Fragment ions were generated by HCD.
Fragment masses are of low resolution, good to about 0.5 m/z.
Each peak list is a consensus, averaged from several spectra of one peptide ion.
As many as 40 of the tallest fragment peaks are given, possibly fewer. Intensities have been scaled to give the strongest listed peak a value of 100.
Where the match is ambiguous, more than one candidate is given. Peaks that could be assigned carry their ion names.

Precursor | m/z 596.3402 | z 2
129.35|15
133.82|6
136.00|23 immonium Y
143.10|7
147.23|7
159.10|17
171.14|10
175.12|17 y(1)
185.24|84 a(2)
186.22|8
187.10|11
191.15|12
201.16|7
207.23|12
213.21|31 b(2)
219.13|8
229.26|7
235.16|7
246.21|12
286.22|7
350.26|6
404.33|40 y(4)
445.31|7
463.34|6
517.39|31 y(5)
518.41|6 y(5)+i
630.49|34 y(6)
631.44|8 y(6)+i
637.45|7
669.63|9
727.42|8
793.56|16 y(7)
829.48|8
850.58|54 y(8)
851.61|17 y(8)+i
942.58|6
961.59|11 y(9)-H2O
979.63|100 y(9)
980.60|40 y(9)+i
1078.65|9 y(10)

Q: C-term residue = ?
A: R (arginine).

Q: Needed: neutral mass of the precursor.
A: 1190.666 Da; that is (m/z − 1.00728) times 2.

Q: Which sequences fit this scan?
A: LVEGYLLGATR
How sure: 99%

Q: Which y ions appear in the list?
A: y1, y4, y5, y6, y7, y8, y9 and y10.

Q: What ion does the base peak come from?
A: That's y(9) at m/z 979.63, in other words the last 9 residues (EGYLLGATR), charge 1+.

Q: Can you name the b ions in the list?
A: b2.